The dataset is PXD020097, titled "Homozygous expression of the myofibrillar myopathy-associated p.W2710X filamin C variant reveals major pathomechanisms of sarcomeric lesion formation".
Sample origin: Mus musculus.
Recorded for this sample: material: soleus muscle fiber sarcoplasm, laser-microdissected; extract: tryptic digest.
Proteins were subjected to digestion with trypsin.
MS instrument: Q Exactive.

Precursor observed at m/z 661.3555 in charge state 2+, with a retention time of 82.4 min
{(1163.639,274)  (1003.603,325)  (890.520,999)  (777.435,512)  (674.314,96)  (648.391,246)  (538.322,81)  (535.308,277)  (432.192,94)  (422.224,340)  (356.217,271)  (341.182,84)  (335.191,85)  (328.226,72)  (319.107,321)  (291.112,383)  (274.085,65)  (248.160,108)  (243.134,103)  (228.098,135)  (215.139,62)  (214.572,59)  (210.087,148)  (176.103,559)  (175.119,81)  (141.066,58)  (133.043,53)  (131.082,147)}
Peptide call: [Carbamidomethyl]-TC[Carbamidomethyl]ILEILSSTK (confidence 0.80)
Ion assignments: a1 = 131.08; immonium C(cam) = 133.04; internal LE-CO = 215.14; internal LE = 243.13; y2 = 248.16; a2 = 291.11; b2 = 319.11; y3 = 335.19; internal ILE = 356.22; y4 = 422.22; b3 = 432.19; y5 = 535.31; y6 = 648.39; b5 = 674.31; y7 = 777.44; y8 = 890.52; y9 = 1003.60; y10 = 1163.64